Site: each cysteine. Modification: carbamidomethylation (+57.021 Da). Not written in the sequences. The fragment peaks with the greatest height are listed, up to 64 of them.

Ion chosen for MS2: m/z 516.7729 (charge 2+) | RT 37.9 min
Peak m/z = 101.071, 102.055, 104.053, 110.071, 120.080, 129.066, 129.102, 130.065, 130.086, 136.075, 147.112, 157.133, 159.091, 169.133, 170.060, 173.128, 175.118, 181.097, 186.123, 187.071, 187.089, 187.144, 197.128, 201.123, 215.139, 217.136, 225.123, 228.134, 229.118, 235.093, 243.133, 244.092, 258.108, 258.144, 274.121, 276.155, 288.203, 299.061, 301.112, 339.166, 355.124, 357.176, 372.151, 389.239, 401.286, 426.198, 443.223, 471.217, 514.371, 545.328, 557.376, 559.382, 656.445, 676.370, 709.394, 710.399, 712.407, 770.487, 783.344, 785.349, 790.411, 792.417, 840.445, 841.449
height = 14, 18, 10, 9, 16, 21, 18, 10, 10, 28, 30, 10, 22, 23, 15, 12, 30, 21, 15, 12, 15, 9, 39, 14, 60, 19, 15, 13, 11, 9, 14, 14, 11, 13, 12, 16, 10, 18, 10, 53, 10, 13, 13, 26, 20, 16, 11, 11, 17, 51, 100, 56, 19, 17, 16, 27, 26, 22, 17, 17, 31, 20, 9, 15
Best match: ELNMGVLEK
Reliability: 0.99
Modifications: none | Calculated mass: 1031.5321 Da | Mass error: -0.9 ppm | Matched intensity: 30% | Backbone bonds with an ion: 6 of 8 | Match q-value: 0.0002 | Protein match: Probable phosphoglycerate mutase GpmB (gpmB, P0A7A3) | Position in protein: 82-90 | Species: Escherichia coli | Precursor neutral mass: 1031.531 Da
Explained peaks:
147.112	y1 +K
276.155	y2 +E
389.239	y3 +L
545.328	y5 +GV
676.370	y6 +M
790.411	y7 +N
243.133	b2 +EL
357.176	b3 +N
129.102	y1-H2O
130.086	y1-NH3
258.144	y2-H2O
225.123	b2-H2O
339.166	b3-H2O
102.055	a1
215.139	a2
104.053	imm(M)

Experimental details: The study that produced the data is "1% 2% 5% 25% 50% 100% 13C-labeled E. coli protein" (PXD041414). The sample analysed here came from Escherichia coli. Escherichia coli was grown in M9 medium with glucose at several 13C atom abundances (natural abundance up to 99%) to provide partially labelled proteomes for developing and testing Aerith, a software tool that simulates and visualises isotopic envelopes of labelled peptides and metabolites. A few 50% runs were re-acquired with different precursor isolation windows. Experimental condition: material: cells; medium: M9 minimal medium with glucose; extract: TCA-acetone protein extract, FASP tryptic digest; treatment: 13C-glucose labelling; dose: 5% 13C atom abundance. Proteolysis was carried out with trypsin. Note that the data were acquired on Orbitrap Fusion with HCD fragmentation.